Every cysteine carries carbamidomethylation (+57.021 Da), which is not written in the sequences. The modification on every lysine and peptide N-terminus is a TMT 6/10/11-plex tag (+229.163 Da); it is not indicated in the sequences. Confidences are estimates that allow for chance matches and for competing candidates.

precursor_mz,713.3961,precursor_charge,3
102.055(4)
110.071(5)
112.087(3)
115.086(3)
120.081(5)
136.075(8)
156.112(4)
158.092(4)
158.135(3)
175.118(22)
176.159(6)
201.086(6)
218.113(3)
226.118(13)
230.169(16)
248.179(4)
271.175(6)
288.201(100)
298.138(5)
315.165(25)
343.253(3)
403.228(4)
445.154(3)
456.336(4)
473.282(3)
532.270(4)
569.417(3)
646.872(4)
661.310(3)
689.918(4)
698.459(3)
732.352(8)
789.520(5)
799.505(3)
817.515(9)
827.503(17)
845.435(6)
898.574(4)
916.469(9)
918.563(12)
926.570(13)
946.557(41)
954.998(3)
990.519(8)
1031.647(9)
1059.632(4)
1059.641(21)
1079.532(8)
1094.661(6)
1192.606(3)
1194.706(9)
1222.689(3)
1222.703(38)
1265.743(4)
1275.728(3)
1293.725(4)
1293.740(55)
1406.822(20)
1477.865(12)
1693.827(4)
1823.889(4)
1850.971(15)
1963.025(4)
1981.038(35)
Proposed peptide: TKEEIYAIAEEDLR
Certainty: secure, 99%
Next best: none found
PTMs: only the fixed ones
Chemical formula: C89[13C]8H158N20[15N]2O31
Monoisotopic mass: 2137.1672 Da
Backbone bonds with an ion: 11 of 13
Precursor neutral mass: 2137.166 Da
Order not fixed by the main ion series: T1-E3
Peak labels: 288.20 [y2+], 1293.74 [b7+], 946.56 [b4+], 1222.70 [b6+], 175.12 [y1+], 1059.64 [b5+], 1406.82 [b8+], 230.17 [whole tag], 1850.97 [b12+], 918.56 [a4+], 1477.87 [b9+], 1194.71 [a6+], 916.47 [y8+], 817.52 [b3+], 1031.65 [a5+], 1079.53 [y9+], 136.08 [imm. Y], 732.35 [y6+], 201.09 [int. AE], 845.44 [y7+], 271.18 [y2-NH3+], 789.52 [a3+], 1265.74 [a7+], 102.06 [imm. E], 158.09 [y1-NH3+], 532.27 [y4+], 403.23 [y3+], 799.51 [b3-H2O+], 112.09 [imm. R-NH3], 661.31 [y5+], 1192.61 [y10+], 445.15 [int. AEED], 1275.73 [b7-H2O+]

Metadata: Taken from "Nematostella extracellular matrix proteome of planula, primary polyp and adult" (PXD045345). Sample species: Nematostella vectensis. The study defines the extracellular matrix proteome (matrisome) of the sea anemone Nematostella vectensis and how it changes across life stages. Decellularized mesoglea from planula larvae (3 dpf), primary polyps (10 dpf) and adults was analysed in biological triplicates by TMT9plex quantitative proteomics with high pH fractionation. Experimental condition: material: decellularized mesoglea (extracellular matrix). Digestion was done with trypsin. MS used: Q Exactive.